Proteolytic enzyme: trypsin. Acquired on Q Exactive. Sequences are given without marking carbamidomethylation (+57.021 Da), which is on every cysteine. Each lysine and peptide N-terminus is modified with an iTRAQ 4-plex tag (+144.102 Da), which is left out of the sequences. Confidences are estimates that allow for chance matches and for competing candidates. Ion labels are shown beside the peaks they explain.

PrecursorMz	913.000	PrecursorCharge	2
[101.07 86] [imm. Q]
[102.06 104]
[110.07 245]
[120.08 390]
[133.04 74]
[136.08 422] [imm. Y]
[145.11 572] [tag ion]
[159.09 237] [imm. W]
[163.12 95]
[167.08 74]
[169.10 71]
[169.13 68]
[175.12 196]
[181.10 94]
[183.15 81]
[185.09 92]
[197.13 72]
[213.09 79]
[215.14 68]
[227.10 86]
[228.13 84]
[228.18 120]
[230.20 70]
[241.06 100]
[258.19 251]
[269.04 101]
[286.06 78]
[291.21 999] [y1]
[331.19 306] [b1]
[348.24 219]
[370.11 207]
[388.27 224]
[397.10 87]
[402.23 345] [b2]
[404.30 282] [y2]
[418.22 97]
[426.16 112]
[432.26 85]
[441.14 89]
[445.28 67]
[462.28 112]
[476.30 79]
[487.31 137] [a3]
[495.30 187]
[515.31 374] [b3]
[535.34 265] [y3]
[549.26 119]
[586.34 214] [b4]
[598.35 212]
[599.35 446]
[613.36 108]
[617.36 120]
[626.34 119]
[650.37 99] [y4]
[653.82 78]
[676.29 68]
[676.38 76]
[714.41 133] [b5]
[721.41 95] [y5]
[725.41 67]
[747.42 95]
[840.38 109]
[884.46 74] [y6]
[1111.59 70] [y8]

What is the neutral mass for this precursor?
In daltons, 1823.985, from (m/z − 1.00728) × 2.

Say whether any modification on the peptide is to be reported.
No modification to report.

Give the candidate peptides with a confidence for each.
1. WAIAQLNYADMLK, very high, 99%

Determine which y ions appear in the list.
y1, y2, y3, y4, y5, y6 and y8.

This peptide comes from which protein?
Cytoplasmic dynein 1 heavy chain 1 (Dync1h1, Q9JHU4), residues 3393 to 3405.